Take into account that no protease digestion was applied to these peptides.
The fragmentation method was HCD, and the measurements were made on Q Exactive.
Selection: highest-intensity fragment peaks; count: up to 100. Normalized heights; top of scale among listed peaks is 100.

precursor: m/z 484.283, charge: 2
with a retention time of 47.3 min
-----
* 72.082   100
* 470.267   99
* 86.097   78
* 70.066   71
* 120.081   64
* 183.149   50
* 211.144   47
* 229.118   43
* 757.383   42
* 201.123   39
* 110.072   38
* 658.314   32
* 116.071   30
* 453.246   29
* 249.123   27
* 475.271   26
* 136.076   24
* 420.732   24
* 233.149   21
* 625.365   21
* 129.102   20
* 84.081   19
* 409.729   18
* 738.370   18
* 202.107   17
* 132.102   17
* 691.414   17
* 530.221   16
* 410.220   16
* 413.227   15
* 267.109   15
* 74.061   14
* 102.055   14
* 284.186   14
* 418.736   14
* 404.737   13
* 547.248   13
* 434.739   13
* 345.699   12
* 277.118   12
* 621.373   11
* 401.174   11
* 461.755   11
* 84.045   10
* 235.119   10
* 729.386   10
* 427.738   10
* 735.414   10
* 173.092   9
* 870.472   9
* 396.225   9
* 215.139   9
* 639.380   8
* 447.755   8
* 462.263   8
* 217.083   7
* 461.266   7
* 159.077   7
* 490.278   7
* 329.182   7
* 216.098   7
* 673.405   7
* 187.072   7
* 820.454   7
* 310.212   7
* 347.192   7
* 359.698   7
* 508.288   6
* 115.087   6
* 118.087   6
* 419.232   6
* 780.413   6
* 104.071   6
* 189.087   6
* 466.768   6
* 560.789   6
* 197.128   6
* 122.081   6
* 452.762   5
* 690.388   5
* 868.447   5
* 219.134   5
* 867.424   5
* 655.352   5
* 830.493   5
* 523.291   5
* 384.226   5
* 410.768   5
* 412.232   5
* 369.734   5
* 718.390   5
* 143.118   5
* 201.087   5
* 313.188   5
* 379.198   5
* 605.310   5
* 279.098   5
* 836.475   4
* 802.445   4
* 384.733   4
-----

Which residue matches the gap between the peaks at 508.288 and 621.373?
Here the gap is 113.085, a match for leucine or isoleucine (L/I) with its residue mass of 113.084.

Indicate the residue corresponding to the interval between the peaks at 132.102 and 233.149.
For a gap of 101.047, the match is threonine (T), with residue mass 101.048.

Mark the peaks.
{"y1+ +L": 132.102, "y2+ +T": 233.149, "y3+ +N": 347.192, "y7+": 830.493, "b2+ +HE": 267.109, "b4+ +KL": 508.288, "b5+ +L": 621.373, "b6+ +N": 735.414, "b7++ +T": 418.736, "y2-H2O+": 215.139, "y3-H2O+": 329.182, "b4-H2O+": 490.278, "b6-NH3+": 718.390, "b6-NH3++": 359.698, "b7-H2O++": 409.729, "b7-NH3++": 410.220, "p-H2O++": 475.271, "Imm-T": 74.061, "Imm-E-H2O": 84.045, "Imm-K-NH3": 84.081, "Imm-L/I": 86.097, "Imm-E": 102.055, "Imm-H": 110.072}

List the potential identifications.
HEKLLNTL
Certainty: 0.99